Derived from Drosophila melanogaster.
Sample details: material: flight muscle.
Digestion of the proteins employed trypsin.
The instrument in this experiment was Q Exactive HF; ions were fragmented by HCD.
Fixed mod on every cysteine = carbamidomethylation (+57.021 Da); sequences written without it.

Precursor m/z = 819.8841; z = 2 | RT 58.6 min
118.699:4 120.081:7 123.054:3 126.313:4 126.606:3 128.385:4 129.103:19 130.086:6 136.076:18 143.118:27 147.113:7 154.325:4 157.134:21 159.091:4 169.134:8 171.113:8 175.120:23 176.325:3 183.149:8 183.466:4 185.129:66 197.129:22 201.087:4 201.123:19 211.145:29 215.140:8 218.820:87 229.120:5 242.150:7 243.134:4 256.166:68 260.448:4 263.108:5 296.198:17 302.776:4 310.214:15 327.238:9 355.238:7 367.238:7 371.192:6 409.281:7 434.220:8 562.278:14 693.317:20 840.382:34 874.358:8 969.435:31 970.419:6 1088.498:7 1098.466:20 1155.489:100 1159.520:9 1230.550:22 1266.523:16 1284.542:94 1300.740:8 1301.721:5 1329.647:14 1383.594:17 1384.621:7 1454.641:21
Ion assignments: 1155.489 y9, 1284.542 y10, 256.166 b3, 185.129 b2, 840.382 y6, 969.435 y7, 143.118 AV-CO internal, 175.120 y1, 1454.641 y12, 157.134 a2, 1098.466 y8, 693.317 y5, 201.123 VE-CO internal, 1383.594 y11, 1266.523 y10-H2O, 562.278 y4, 327.238 a4, 434.220 y3, 171.113 AV internal, 242.150 AAV internal, 355.238 b4, 120.081 imm. F, 371.192 AAVE internal, 229.120 VE internal
Possible identities: {"IAAVEGEEFMQQMR": 0.99}
PTMs: none
Chemical formula: C69H111N19O23S2
Calculated mass: 1637.7542 Da
Bond coverage: 11 of 13
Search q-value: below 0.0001
From protein: Stretchin-Mlck, isoform R (Strn-Mlck, A1ZA73)
Location: 416-429
Taxon: Drosophila melanogaster
Neutral mass: 1637.754 Da
Order taken from the database: I1-A2, Q12-M13